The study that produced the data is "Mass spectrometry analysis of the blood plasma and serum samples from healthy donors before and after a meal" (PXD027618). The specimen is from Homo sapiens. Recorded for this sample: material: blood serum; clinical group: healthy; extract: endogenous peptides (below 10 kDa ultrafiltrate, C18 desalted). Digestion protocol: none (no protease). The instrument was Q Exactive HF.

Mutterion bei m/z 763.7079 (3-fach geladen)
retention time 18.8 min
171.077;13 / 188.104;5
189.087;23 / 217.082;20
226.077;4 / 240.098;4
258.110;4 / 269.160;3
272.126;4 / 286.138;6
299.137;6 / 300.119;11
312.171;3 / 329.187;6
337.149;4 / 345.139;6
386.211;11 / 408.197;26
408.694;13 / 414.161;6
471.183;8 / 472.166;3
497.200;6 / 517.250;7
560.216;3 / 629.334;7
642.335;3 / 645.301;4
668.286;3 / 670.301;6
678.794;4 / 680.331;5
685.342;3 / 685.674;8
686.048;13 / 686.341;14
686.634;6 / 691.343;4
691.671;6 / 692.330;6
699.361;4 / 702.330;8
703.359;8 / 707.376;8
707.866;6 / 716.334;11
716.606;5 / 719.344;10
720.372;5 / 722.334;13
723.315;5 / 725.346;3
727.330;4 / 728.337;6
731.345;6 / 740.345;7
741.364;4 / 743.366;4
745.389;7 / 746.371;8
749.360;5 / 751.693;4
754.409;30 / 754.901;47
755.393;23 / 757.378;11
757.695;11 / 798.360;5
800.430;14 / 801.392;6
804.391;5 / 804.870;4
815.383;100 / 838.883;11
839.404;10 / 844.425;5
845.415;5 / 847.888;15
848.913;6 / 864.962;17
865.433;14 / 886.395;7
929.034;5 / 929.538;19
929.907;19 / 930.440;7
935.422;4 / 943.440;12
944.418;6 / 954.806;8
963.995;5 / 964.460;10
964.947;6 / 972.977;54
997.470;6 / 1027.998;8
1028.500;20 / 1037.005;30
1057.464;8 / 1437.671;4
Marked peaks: 707.376 y13^2; 800.430 y15^2 +SV; 864.962 y16^2 +E; 972.977 y18^2 +SE; 1037.005 y19^2 +Q; 217.082 b2 +SE; 345.139 b3 +Q; 723.315 b14^2; 801.392 b15^2 +R; 865.433 b16^2 +K; 963.995 y18-18^2; 964.460 y18-17^2; 1027.998 y19-18^2; 1028.500 y19-17^2; 414.161 b4-18; 189.087 a2; 757.695 parent-18^3
Ranked matches: {"SEQSEESVGGRVAERKQVENA": "fairly high"}
Elemental formula: C91H153N31O38
Cleavages seen: 8 of 20
Protein's organism: Homo sapiens
Neutral mass: 2288.102 Da
Order not shown by the fragments: S1-E2, S4-E5, S7-V8, G9-E14, Q17-A21